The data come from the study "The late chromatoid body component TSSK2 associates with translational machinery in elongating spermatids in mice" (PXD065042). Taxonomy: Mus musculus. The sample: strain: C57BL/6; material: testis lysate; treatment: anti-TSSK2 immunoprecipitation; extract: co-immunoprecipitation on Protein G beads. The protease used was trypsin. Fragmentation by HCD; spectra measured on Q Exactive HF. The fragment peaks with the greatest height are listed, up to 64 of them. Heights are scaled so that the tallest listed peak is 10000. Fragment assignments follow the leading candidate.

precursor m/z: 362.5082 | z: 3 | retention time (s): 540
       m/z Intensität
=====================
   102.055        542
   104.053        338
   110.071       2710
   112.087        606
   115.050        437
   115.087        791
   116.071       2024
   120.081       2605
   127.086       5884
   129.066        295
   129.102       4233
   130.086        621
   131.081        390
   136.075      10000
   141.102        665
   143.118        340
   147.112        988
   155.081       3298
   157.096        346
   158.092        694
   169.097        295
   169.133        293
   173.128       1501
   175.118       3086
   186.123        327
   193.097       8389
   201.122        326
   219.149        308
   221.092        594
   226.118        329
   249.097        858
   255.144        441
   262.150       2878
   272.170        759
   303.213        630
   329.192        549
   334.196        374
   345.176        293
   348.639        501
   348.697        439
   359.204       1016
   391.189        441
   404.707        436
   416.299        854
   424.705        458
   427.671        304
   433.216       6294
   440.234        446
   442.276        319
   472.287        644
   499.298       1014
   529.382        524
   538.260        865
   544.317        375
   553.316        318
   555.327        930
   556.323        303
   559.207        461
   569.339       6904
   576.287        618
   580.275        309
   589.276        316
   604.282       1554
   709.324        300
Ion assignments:
175.118: y1 +R
262.150: y2 +S
391.189: y3 +E
538.260: y4 +F
404.707: y7(2+) +GGR
433.216: y8(2+) +G
221.092: b2 +GY
158.092: y1-NH3
424.705: y8-NH3(2+)
193.097: a2
115.050: int. GG
102.055: immonium E
112.087: immonium R-NH3
120.081: immonium F
136.075: immonium Y
Plausible peptides: {"GYGGGRFESR": "almost certain"}
Formula: C46H68N16O15 | Monoisotopic mass: 1084.5050 Da | Error: -2.1 ppm | Matched intensity: 44% | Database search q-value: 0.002 | Species: Mus musculus | Neutral mass: 1084.503 Da